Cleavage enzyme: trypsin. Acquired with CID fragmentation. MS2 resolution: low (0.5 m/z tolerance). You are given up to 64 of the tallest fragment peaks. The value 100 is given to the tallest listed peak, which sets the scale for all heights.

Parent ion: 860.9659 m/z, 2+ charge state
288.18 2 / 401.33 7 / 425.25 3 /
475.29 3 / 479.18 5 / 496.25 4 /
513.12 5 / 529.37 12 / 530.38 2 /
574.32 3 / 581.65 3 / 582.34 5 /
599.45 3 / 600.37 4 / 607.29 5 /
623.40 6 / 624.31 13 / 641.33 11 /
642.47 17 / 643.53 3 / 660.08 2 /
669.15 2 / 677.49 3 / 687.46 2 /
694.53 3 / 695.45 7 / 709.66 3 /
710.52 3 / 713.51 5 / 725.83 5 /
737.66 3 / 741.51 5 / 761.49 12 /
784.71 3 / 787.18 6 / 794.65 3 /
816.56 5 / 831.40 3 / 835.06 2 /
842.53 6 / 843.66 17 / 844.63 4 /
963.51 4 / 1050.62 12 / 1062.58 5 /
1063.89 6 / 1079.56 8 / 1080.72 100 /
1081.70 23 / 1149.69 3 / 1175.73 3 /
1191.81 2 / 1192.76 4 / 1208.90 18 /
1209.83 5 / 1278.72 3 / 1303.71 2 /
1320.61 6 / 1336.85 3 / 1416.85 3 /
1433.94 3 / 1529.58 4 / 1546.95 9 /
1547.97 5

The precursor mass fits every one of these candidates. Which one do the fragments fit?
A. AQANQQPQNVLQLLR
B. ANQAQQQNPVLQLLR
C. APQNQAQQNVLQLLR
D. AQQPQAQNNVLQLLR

A = AQANQQPQNVLQLLR.

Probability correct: 90%
Fragment ions:
288.18: y2
401.33: y3
496.25: b5-NH3
529.37: y4
530.38: y4 isotope
623.40: b6-H2O
624.31: b6-NH3
641.33: b6
642.47: y5
643.53: y5 isotope
741.51: y6
761.49: y13++
963.51: b9-NH3
1079.56: b10
1080.72: y9
1081.70: y9 isotope
1191.81: y10-NH3
1192.76: b11
1208.90: y10
1209.83: y10 isotope
1303.71: b12-NH3
1320.61: b12
1336.85: y11
1416.85: b13-NH3
1546.95: b14
1547.97: b14 isotope